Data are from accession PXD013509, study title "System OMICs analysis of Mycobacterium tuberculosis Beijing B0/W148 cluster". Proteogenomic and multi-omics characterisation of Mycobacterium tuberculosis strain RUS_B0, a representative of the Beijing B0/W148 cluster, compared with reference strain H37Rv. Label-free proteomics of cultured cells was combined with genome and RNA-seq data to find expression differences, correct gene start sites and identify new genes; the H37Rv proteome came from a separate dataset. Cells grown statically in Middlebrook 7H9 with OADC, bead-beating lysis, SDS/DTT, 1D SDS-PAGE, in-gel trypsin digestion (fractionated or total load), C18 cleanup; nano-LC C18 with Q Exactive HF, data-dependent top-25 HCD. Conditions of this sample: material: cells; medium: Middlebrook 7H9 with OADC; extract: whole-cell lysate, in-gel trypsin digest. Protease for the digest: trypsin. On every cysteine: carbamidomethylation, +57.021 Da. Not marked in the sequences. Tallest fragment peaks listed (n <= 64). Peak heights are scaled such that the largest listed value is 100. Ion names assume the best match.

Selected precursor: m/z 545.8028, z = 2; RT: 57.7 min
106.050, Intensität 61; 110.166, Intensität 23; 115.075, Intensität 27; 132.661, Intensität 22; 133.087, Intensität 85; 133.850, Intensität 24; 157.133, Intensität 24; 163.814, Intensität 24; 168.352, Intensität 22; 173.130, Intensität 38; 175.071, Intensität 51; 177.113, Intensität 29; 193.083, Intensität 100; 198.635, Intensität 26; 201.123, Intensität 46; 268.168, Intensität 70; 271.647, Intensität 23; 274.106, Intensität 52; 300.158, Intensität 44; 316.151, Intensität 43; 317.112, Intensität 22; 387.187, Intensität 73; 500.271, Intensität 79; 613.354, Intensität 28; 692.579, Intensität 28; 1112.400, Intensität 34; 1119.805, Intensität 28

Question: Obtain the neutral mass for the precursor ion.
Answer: 1089.591 Da = 2 × (m/z − 1.00728).

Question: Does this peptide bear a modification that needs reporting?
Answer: No, nothing to report.

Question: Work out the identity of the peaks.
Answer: y1 at 106.050, a2 at 173.130, y2-H2O at 175.071, y2 at 193.083, b2 at 201.123, internal SDA at 274.106, internal DAL at 300.158, b3 at 316.151, b4 at 387.187, b5 at 500.271, b6 at 613.354

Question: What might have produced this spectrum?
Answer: LSDALIATISS
Assignment confidence: 0.99
Runners-up: n/a

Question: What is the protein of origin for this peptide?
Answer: Phosphate-binding protein PstS 1 (pstS1, P9WGU1), residues 364 to 374.

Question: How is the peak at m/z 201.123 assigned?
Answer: The identity of the m/z 201.123 peak is b2: the first 2 residues (LS), charge 1+.

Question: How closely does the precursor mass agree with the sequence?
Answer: Calculation gives m/z 545.8032, hence an error of -0.6 ppm.